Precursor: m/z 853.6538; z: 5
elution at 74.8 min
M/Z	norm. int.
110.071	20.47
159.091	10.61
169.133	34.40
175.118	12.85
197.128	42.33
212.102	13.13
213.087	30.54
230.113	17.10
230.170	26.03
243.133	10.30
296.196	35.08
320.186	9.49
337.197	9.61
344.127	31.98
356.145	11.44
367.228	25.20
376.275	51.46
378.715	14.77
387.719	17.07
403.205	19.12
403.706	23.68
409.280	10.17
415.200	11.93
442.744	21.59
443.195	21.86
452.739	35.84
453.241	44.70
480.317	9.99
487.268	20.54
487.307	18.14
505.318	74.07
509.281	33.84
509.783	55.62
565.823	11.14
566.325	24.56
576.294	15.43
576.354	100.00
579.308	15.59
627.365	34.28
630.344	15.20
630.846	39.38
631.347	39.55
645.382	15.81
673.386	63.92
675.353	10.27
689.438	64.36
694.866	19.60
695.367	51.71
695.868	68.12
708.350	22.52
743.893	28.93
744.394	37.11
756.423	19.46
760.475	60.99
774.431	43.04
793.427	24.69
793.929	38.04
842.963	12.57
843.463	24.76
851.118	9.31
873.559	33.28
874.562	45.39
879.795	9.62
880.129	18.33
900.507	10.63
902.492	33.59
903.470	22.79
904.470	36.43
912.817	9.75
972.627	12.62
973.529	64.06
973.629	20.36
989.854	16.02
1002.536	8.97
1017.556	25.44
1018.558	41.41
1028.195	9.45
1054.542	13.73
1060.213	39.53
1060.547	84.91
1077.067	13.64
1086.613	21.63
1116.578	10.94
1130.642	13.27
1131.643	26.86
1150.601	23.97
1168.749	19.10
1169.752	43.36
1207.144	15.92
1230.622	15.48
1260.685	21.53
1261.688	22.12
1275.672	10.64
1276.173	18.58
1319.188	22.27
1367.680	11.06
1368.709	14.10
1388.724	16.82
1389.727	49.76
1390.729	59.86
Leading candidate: [+229.1629]-ISGWTQALPDMVVSHLFGK[+229.1629]EEIHNNVEVVHTYR 0.99
Mods: a TMT 6/10/11-plex tag on the N-terminus and a TMT 6/10/11-plex tag on K19
Formula: C187[13C]8H301N49[15N]2O54S
Monoisotopic mass: 4263.2305 Da
Precursor mass error: +0.5 ppm
Explained intensity: 28%
Cleavages seen: 21 of 32
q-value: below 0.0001
Species: Mus musculus
Residues the ladder does not order: I1-G3, P9-V12, G18-I22, H30-Y32
Annotated peaks: 175.118 = y_1 | 576.294 = y_4 | 675.353 = y_5 | 387.719 = y_6++ | 903.470 = y_7 | 1002.536 = y_8 | 1116.578 = y_9 | 1230.622 = y_10 | 1367.680 = y_11 | 1077.067 = y_16++ | 1150.601 = y_17++ | 1207.144 = y_18++ | 1275.672 = y_19++ | 1319.188 = y_20++ | 879.795 = y_20+++ | 912.817 = y_21+++ | 1060.213 = y_25+++ | 487.307 = b_3 | 673.386 = b_4 | 774.431 = b_5 | 902.492 = b_6 | 973.529 = b_7 | 1086.613 = b_8 | 378.715 = y_6-H2O++ | 756.423 = b_5-H2O | 344.127 = int(PDM) | 443.195 = int(PDMV) | 110.071 = Imm-H | 159.091 = Imm-W | 230.170 = tag ion | 880.129 = y_20+++ isotope | 1060.547 = y_25+++ isotope | 1276.173 = y_19++ isotope
Another precursor seems to contribute: [+229.1629]-HPDEPVLLEEPVVLALAEK[+229.1629], charge 3, m/z 852.83; its peaks: 376.275 = y_1 | 505.318 = y_2 | 576.354 = y_3 | 579.308 = b_3 | 689.438 = y_4 | 708.350 = b_4 | 760.475 = y_5 | 873.559 = y_6 | 904.470 = b_6 | 972.627 = y_7 | 1017.556 = b_7 | 1130.642 = b_8 | 1168.749 = y_9 | 1388.724 = b_10

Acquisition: This sample is of Mus musculus origin. Recorded for this sample: strain: C57BL/6N; sex: male and female mixed in TMT set. The enzyme used for digestion was trypsin. Setup: Orbitrap Exploris 240, HCD.